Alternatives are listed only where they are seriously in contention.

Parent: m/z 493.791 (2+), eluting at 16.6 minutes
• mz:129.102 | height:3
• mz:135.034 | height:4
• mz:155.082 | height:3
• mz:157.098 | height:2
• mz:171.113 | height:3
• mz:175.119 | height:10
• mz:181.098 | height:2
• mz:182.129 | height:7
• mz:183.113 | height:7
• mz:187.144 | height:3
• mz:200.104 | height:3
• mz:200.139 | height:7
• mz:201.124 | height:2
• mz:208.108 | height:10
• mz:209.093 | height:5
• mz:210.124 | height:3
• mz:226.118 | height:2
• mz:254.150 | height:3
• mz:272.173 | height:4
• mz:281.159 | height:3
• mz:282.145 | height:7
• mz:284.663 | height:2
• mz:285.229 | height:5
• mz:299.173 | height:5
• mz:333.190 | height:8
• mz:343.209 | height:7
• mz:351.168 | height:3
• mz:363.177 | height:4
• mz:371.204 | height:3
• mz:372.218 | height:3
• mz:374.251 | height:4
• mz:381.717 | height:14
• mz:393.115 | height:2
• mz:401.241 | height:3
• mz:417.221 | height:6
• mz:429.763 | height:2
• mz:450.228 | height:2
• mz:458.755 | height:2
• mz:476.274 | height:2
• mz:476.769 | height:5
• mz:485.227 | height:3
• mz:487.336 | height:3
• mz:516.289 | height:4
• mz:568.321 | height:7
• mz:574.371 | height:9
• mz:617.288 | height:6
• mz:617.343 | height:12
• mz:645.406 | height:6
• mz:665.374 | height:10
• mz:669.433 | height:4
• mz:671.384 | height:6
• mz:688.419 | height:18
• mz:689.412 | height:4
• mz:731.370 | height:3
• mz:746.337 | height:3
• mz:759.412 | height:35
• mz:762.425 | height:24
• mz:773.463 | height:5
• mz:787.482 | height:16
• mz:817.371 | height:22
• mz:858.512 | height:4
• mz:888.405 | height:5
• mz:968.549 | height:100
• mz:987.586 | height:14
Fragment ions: y1 +R 175.12, y3 +AK 374.25, y4 +I 487.34, y5 +S 574.37, y6 +N 688.42, y7 +V 787.48, y8 +A 858.51, y8++ 429.76, b2 +QA 200.10, b3 +V 299.17, y6-NH3 671.38, b3-H2O 281.16, b3-NH3 282.15
Peptide call: QAVNSIAKR
Conf.: 99%
Modified residues: none | Monoisotopic mass: 985.5669 Da | Matched intensity: 18% | Bonds covered: 7 of 8 | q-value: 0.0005 | Taxon: Homo sapiens | Observed mass: 985.567 Da | Order not fixed by the main ion series: A7-K8

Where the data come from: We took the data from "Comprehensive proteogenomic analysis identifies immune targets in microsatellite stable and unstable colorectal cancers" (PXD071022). Organism of origin: Homo sapiens. Sample conditions: material: primary tumor tissue (colon); clinical group: colorectal adenocarcinoma; extract: HLA class I peptides (W6/32 immunoprecipitation). No protease was used to prepare these peptides. Acquisition was done on Orbitrap Ascend.